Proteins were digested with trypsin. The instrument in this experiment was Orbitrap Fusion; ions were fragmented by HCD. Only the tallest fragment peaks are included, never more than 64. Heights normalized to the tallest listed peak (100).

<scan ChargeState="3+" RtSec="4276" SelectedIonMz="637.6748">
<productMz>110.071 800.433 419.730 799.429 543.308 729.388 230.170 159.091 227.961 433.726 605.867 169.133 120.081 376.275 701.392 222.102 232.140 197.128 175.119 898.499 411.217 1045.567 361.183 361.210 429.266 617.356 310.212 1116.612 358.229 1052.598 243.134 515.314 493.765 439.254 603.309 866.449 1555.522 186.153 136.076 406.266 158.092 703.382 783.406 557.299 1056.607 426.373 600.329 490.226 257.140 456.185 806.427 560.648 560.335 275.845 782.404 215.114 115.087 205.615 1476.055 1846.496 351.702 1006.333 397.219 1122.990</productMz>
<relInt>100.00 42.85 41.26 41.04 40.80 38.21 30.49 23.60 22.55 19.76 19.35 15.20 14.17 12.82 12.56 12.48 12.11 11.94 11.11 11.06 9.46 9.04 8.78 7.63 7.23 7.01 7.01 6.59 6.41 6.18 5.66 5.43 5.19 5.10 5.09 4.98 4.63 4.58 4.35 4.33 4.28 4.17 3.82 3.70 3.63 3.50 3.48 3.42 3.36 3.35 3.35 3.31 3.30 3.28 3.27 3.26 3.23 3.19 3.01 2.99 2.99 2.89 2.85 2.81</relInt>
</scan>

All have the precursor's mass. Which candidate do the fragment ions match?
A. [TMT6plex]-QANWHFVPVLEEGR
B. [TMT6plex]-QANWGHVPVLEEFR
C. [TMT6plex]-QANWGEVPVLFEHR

A

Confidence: firm
Peaks accounted for: 110.071 H immonium; 120.081 F immonium; 158.092 y(1)-17; 159.091 W immonium; 169.133 int VP-28; 175.119 y(1); 197.128 int VP; 215.114 y(2)-17; 230.170 intact tag; 232.140 y(2); 243.134 int LE; 310.212 int PVL; 358.229 b(1); 361.183 y(3); 429.266 b(2); 433.726 b(5)^2; 439.254 int PVLE; 490.226 y(4); 515.314 a(3); 543.308 b(3); 603.309 y(5); 701.392 a(4); 729.388 b(4); 782.404 y(7)-17; 799.429 y(7); 866.449 b(5); 898.499 y(8); 1045.567 y(9)